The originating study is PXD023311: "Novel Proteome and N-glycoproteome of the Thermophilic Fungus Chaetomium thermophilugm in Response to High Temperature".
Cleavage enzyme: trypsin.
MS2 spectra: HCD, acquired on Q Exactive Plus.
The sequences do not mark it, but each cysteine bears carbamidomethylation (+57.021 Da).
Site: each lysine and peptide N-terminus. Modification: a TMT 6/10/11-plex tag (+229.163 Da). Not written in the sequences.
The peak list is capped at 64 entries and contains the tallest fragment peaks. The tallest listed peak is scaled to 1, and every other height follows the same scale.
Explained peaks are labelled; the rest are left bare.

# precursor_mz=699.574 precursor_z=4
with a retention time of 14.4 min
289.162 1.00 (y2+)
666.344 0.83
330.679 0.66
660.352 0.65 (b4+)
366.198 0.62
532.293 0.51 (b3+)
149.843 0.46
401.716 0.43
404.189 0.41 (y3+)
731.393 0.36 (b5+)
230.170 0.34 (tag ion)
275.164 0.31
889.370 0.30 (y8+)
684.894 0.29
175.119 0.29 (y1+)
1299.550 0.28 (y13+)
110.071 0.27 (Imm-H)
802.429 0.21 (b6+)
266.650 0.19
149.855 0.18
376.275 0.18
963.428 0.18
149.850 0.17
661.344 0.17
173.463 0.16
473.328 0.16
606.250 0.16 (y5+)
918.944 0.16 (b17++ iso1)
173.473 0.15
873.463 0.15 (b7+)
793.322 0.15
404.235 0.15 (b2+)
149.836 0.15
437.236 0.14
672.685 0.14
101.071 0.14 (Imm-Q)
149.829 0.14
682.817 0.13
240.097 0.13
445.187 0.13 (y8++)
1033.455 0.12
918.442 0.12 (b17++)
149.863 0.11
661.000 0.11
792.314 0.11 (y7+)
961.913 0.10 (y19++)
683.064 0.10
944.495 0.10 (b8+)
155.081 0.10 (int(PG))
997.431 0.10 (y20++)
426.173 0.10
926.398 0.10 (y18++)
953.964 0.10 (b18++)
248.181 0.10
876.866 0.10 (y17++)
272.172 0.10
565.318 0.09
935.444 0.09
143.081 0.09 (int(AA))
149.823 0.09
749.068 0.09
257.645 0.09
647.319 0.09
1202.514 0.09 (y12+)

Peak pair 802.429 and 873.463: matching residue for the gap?
The gap is 71.034, which matches alanine (A), residue mass 71.037.

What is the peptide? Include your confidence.
SSQQAAAAVSNDHPGANAPGESN[Deamidated]N[Deamidated]NR
Confidence: 95%

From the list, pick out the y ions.
y1, y2, y3, y5, y7, y8, y12, y13, y17, y18, y19 and y20.

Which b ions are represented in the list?
b2, b3, b4, b5, b6, b7, b8, b17 and b18.